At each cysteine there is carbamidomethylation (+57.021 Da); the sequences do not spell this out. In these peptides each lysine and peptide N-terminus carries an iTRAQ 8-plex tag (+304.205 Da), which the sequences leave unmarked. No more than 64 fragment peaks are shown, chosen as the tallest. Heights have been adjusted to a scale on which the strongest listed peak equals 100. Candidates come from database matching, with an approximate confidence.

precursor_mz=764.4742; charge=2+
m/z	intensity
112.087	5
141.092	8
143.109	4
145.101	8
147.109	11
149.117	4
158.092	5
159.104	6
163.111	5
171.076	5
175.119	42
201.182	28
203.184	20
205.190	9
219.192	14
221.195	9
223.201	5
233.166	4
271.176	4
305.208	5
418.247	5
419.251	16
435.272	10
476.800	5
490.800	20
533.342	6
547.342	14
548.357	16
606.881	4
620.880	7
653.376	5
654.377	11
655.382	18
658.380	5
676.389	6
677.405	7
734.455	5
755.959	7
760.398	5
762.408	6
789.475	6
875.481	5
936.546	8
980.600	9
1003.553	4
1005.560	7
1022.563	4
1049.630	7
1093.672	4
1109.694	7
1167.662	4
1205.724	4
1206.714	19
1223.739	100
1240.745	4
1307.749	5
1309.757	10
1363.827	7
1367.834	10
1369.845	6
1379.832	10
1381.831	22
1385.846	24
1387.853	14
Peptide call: NKEIFLR, confident
PTMs: only the fixed ones
Formula: C56[13C]14H118N18[15N]2O17
Precursor error: -3.6 ppm
Cleavages seen: 6 of 6
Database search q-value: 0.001
Observed mass: 1526.934 Da
Fragment assignments: 1223.74 is b5-NH3 | 175.12 is y1 | 548.36 is y4 | 419.25 is b1 | 547.34 is b4(2+) | 435.27 is y3 | 980.60 is b3 | 620.88 is b5(2+) | 1109.69 is y6 | 677.41 is y5 | 755.96 is parent-NH3(2+) | 158.09 is y1-NH3 | 112.09 is R-NH3 immonium | 418.25 is y3-NH3 | 1093.67 is b4 | 271.18 is y2-NH3 | 1240.75 is b5

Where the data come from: Taxon: Capra hircus. The sample: strain: Anhui white goat; material: ovary; itraq mix: prepubertal and pubertal ovaries. Digestion protease: trypsin. The instrument in this experiment was Q Exactive HF.